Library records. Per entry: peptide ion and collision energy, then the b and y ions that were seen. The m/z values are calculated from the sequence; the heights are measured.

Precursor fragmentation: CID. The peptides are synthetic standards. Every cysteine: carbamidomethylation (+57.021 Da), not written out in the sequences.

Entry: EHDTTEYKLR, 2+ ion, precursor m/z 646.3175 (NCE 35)
267.109 27 b2
288.203 11 y2
357.140 1 b6^2+
382.136 20 b3
416.298 8 y3
455.753 2 y7^2+
483.183 5 b4
502.720 2 b8^2+
513.267 11 y8^2+
559.262 5 b9^2+
579.361 39 y4
581.796 100 y9^2+
584.231 3 b5

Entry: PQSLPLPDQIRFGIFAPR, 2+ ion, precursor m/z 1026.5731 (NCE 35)
313.151 11 b3
343.209 3 y3
426.235 14 b4
490.277 8 y4
523.287 4 b5
538.822 1 y9^2+
602.851 41 y10^2+
603.361 68 y5
623.351 1 b11^2+
636.372 7 b6
660.365 12 y11^2+
660.383 12 y6
708.891 10 y12^2+
725.396 1 b13^2+
733.424 3 b7
765.433 3 y13^2+
781.938 2 b14^2+
807.451 27 y7
813.959 60 y14^2+
848.451 39 b8
855.472 2 b15^2+
870.501 27 y15^2+
914.017 41 y16^2+
939.517 3 b17^2+
963.552 10 y8
976.510 4 b9
978.047 7 y17^2+
1076.636 4 y9
1089.594 2 b10
1204.695 100 y10
1245.695 8 b11
1319.722 2 y11
1392.763 2 b12
1416.775 10 y12
1449.785 3 b13
1529.859 1 y13
1562.869 3 b14
1626.911 6 y14
1709.937 4 b15
1739.995 1 y15
1780.974 8 b16
1827.028 1 y16
1878.027 4 b17

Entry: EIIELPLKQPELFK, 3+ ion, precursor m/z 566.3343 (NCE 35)
243.134 6 b2
294.181 1 y2
317.184 5 y5^2+
356.218 2 b3
381.213 1 y6^2+
407.265 1 y3
445.261 4 y7^2+
501.803 1 y8^2+
532.821 1 b9^2+
536.308 1 y4
550.329 32 y9^2+
581.348 3 b10^2+
598.345 3 b5
606.871 37 y10^2+
633.361 16 y5
645.869 1 b11^2+
671.392 100 y11^2+
695.397 1 b6
727.935 28 y12^2+
761.419 3 y6
784.477 1 y13^2+
889.514 1 y7
936.576 1 b8
1064.635 1 b9
1099.651 1 y9
1212.735 1 y10

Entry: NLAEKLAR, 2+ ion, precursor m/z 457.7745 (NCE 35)
175.119 4 y1
228.134 29 b2
244.171 1 y4^2+
246.156 8 y2
299.171 15 b3
308.692 1 y5^2+
335.200 1 b6^2+
344.211 29 y6^2+
359.240 16 y3
400.753 20 y7^2+
428.214 8 b4
487.335 21 y4
556.309 1 b5
616.378 40 y5
669.393 5 b6
687.415 100 y6
740.430 3 b7
800.499 1 y7

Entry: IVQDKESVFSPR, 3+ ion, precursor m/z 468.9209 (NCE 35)
136.589 1 y2^2+
175.119 2 y1
180.106 1 y3^2+
213.160 31 b2
272.172 10 y2
292.674 1 b5^2+
303.174 6 y5^2+
341.218 7 b3
346.690 1 y6^2+
357.195 2 b6^2+
359.204 29 y3
411.211 2 y7^2+
456.245 3 b4
475.259 3 y8^2+
506.272 100 y4
584.340 2 b5
605.341 4 y5
615.822 1 b11^2+
646.336 21 y11^2+
692.373 3 y6
713.383 4 b6
800.415 12 b7
821.415 1 y7
899.483 13 b8
949.510 1 y8
1046.552 1 b9
1064.537 1 y9

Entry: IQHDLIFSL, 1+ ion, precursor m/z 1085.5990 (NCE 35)
366.202 7 y3
379.209 4 b3
479.286 14 y4
494.236 17 b4
592.370 5 y5
607.320 56 b5
707.397 5 y6
720.404 100 b6
844.456 19 y7
867.472 39 b7
954.504 21 b8
972.515 3 y8